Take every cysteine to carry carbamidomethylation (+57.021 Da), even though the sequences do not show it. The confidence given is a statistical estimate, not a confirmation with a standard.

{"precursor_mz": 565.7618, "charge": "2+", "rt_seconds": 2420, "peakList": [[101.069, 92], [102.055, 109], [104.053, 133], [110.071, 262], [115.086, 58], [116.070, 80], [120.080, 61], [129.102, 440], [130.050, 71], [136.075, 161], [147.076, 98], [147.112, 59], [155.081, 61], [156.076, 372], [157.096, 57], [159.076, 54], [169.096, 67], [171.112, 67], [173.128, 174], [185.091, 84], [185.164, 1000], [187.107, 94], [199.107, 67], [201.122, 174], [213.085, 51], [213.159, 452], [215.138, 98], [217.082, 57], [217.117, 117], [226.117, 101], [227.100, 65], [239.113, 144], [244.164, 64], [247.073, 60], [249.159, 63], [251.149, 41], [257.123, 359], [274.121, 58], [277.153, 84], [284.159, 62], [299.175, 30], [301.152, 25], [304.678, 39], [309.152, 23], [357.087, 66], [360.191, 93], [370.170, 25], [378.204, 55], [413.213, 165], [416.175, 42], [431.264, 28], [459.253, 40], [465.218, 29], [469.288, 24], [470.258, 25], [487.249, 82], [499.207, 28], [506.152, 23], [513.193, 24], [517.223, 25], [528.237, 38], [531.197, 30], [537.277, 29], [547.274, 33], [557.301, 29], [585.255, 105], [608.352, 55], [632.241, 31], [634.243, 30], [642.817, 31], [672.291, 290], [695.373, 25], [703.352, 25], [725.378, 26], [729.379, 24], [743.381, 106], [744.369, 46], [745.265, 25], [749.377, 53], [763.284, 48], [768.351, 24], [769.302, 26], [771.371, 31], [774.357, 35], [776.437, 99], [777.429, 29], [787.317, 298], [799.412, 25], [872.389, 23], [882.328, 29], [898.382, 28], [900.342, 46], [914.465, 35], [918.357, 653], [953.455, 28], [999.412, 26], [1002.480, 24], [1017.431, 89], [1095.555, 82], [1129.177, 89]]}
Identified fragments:
* 104.05 = immonium M
* 110.07 = immonium H
* 129.10 = internal GV-CO
* 156.08 = y1
* 157.10 = internal GV
* 173.13 = internal VT-CO
* 185.16 = a2
* 201.12 = internal VT
* 213.16 = b2
* 239.11 = y2-H2O
* 247.07 = internal MD
* 257.12 = y2
* 413.21 = y4
* 528.24 = y5
* 585.26 = y6
* 672.29 = y7
* 769.30 = y8-H2O
* 787.32 = y8
* 900.34 = y9-H2O
* 918.36 = y9
* 999.41 = y10-H2O
* 1017.43 = y10
Proposed sequence: IVMDSGDGVTH (99%)
PTMs: none; Calculated monoisotopic mass: 1129.5074 Da; Share of listed intensity explained: 57%; Bonds covered: 9 of 10; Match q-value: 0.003; Order taken from the database: G8-V9

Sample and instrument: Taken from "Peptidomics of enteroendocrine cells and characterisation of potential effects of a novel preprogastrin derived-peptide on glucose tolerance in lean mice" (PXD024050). Derived from Mus musculus. Enzyme: none (no digestion step). Mass spectrometer used: Q Exactive.